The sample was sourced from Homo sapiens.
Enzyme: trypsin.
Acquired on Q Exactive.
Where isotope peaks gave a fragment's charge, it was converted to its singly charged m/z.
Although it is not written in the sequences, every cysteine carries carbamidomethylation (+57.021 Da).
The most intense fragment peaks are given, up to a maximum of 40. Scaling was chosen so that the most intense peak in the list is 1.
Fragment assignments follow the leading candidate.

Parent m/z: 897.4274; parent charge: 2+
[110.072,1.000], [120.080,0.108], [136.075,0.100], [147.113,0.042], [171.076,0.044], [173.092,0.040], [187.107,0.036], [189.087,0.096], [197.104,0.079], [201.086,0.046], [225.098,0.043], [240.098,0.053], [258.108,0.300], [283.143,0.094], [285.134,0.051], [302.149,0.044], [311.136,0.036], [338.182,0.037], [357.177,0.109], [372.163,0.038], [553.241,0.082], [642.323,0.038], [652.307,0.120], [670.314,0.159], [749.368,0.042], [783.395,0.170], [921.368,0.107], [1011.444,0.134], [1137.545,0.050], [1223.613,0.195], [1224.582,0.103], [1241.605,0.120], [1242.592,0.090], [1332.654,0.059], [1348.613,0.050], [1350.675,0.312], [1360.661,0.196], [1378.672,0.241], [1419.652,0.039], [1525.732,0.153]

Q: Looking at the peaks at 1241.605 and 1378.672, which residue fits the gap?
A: A residue mass of 137.059, that of histidine (H), matches the observed gap of 137.067.

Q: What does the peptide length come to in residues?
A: 17 residues.

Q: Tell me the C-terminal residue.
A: S (serine).

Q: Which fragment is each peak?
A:
553.241 y4
1011.444 y9
1348.613 y12 +SHI
1419.652 y13 +A
189.087 b2 +ST
670.314 b7
783.395 b8 +I
1241.605 b13
1378.672 b14 +H
1525.732 b15 +F
171.076 b2-H2O
258.108 b3-H2O
357.177 b4-H2O
652.307 b7-H2O
1137.545 b12-NH3
1223.613 b13-H2O
1224.582 b13-NH3
1360.661 b14-H2O
1350.675 a14
187.107 internal SV
197.104 internal SH-CO
225.098 internal SH
283.143 internal FY-CO
285.134 internal HF
311.136 internal FY
338.182 internal SHI
372.163 internal SHF
110.072 immonium H
120.080 immonium F
136.075 immonium Y

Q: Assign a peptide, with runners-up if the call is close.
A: STSVASHILNGSSHFYS - high, 99%